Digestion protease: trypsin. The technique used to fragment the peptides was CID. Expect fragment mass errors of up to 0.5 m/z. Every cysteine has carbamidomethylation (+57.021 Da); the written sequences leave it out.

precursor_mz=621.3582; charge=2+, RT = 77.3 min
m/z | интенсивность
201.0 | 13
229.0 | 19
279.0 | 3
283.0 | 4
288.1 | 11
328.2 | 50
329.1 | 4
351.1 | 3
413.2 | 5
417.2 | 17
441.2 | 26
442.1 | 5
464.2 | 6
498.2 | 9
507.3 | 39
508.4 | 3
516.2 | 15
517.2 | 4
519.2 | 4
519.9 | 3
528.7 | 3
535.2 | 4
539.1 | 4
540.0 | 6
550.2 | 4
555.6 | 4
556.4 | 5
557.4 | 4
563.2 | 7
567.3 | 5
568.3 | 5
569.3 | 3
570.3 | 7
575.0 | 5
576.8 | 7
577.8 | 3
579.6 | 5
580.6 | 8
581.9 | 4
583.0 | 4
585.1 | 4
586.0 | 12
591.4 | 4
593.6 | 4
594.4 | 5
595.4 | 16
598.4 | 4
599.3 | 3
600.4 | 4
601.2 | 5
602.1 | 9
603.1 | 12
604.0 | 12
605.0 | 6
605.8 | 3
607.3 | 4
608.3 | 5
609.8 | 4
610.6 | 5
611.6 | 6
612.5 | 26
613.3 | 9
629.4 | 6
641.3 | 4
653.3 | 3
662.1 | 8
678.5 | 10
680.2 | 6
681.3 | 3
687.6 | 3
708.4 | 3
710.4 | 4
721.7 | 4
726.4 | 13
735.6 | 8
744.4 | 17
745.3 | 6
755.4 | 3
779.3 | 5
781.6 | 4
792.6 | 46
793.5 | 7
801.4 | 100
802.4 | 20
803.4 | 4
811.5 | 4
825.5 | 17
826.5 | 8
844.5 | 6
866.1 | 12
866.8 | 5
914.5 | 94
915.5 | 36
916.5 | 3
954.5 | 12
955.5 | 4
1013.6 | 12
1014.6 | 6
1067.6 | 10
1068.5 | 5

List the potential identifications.
DLVIGDIVELR, firm, 99%

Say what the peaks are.
a2 = 201.0, b2 = 229.0, y2 = 288.1, b3 = 328.2, a4 = 413.2, y3 = 417.2, b4 = 441.2, b4 iso1 = 442.1, b5 = 498.2, y9++ = 507.3, y4 = 516.2, y4 iso1 = 517.2, precursor-H2O++ = 612.5, b6 = 613.3, y5 = 629.4, b7-H2O = 708.4, b7 = 726.4, y6 = 744.4, y6 iso1 = 745.3, y7 = 801.4, y7 iso1 = 802.4, b8 = 825.5, b8 iso1 = 826.5, y8 = 914.5, y8 iso1 = 915.5, b9 = 954.5, b9 iso1 = 955.5, y9 = 1013.6, y9 iso1 = 1014.6, b10 = 1067.6, b10 iso1 = 1068.5

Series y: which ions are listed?
y2, y3, y4, y5, y6, y7, y8 and y9.

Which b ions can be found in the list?
b2, b3, b4, b5, b6, b7, b8, b9 and b10.

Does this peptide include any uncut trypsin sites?
No missed cleavages.